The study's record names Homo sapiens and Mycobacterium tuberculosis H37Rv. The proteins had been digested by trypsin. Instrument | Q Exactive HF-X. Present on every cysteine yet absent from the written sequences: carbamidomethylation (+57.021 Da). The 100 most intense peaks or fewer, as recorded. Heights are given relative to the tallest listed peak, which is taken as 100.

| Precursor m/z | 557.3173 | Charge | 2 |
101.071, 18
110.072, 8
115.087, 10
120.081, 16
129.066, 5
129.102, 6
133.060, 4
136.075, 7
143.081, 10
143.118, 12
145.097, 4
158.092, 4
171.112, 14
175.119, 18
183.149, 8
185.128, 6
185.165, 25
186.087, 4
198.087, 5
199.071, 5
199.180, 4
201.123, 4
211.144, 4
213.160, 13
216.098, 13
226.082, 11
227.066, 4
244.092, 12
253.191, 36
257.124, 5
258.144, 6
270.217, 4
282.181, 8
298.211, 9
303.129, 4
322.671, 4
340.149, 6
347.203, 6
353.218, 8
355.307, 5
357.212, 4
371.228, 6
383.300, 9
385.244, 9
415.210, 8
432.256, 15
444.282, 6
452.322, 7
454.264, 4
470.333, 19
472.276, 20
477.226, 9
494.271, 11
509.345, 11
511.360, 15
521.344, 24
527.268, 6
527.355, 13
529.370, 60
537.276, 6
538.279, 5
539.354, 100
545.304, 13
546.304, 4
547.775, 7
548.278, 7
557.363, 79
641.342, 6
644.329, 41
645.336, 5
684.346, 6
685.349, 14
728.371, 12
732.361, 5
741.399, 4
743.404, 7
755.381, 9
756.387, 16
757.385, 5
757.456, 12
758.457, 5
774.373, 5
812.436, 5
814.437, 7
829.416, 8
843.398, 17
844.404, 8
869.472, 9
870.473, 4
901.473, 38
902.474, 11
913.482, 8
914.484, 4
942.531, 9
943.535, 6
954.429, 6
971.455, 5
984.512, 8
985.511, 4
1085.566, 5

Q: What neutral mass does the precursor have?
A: That works out to 1112.620 Da: (m/z − 1.00728) × 2.

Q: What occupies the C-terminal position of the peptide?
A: Arginine (R)

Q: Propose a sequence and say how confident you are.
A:
  VLSAVPDSGLR (very strong)

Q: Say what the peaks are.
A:
175.119 → y(1)+
432.256 → y(4)+
644.329 → y(6)+
322.671 → y(6)++
743.404 → y(7)+
814.437 → y(8)+
901.473 → y(9)+
213.160 → b(2)+
371.228 → b(4)+
158.092 → y(1)-NH3+
282.181 → b(3)-H2O+
353.218 → b(4)-H2O+
185.165 → a(2)+
645.336 → y(6)+ isotope
902.474 → y(9)+ isotope

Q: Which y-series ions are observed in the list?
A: y1, y4, y6, y7, y8 and y9.

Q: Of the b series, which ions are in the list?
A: b2 and b4.